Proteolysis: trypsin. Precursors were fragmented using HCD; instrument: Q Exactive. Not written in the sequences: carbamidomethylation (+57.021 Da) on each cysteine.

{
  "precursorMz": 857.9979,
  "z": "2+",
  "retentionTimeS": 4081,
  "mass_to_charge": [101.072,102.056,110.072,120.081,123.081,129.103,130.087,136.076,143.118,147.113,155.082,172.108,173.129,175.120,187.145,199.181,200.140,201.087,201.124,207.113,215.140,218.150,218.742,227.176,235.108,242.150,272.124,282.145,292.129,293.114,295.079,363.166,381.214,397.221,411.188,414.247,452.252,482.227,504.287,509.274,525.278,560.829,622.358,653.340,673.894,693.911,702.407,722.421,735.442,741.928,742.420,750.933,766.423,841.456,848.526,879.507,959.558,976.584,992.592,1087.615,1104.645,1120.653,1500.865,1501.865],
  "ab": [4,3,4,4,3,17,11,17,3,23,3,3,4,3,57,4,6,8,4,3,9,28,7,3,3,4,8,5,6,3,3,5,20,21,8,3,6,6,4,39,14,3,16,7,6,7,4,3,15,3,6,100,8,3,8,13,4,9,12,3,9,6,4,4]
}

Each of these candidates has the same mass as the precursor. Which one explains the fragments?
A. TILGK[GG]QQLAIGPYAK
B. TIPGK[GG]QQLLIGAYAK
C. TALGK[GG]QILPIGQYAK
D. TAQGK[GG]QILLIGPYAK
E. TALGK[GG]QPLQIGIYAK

B = TIPGK[GG]QQLLIGAYAK. The b and y ions that match come to 6 for A, 15 for B, 4 for C, 4 for D and 3 for E.

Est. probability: 99%
Peak assignments: 101.072 [imm(Q)], 129.103 [y1-H2O], 130.087 [y1-NH3], 136.076 [imm(Y)], 147.113 [y1], 155.082 [int. PG], 187.145 [a2], 199.181 [int. LL-CO], 200.140 [y2-H2O], 201.124 [y2-NH3], 207.113 [int. AY-CO], 215.140 [b2], 218.150 [y2], 227.176 [int. LL], 235.108 [int. AY], 242.150 [int. QL], 292.129 [int. GAY], 363.166 [int. GAYA], 381.214 [y3], 397.221 [int. PGK[GG]], 452.252 [y4], 509.274 [y5], 525.278 [int. PGK[GG]Q], 622.358 [y6], 653.340 [int. PGK[GG]QQ], 673.894 [y11++], 702.407 [y12++], 735.442 [y7], 742.420 [y13-NH3++], 750.933 [y13++], 766.423 [int. PGK[GG]QQL], 848.526 [y8], 959.558 [y9-NH3], 976.584 [y9], 1087.615 [y10-NH3], 1104.645 [y10], 1500.865 [y13], 1501.865 [y13 13C]